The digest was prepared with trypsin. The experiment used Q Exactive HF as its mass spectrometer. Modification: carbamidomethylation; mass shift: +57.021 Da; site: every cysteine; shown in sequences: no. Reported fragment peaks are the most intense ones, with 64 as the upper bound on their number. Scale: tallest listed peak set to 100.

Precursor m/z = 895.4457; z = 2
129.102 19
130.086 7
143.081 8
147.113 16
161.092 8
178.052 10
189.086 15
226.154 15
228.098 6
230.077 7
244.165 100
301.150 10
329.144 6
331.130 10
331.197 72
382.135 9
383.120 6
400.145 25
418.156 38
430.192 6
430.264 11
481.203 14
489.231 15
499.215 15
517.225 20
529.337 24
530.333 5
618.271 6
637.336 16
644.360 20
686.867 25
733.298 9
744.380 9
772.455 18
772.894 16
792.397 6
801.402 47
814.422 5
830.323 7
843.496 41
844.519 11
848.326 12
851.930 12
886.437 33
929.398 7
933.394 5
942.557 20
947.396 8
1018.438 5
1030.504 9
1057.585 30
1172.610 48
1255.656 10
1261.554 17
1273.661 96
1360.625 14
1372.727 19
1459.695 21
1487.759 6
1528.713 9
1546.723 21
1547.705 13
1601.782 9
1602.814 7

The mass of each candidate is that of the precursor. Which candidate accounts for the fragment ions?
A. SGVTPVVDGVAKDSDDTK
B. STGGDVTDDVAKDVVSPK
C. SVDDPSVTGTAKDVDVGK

B = STGGDVTDDVAKDVVSPK.

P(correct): 99%
Assigned peaks: 129.102 y1-H2O, 130.086 y1-NH3, 147.113 y1, 161.092 a2, 189.086 b2, 226.154 y2-H2O, 228.098 b3-H2O, 230.077 GGD internal, 244.165 y2, 329.144 GGDV internal, 331.197 y3, 400.145 b5-H2O, 418.156 b5, 430.264 y4, 489.231 a6, 499.215 b6-H2O, 517.225 b6, 529.337 y5, 618.271 b7, 637.336 y12 2+, 644.360 y6, 686.867 y13 2+, 733.298 b8, 744.380 y14 2+, 772.455 y7, 772.894 y15 2+, 792.397 y16-H2O 2+, 801.402 y16 2+, 830.323 b9-H2O, 843.496 y8, 848.326 b9, 851.930 y17 2+, 886.437 precursor-H2O 2+, 942.557 y9, 947.396 b10, 1018.438 b11, 1057.585 y10, 1172.610 y11, 1255.656 y12-H2O, 1261.554 b13, 1273.661 y12, 1360.625 b14, 1372.727 y13, 1459.695 b15, 1487.759 y14, 1528.713 b16-H2O, 1546.723 b16, 1601.782 y16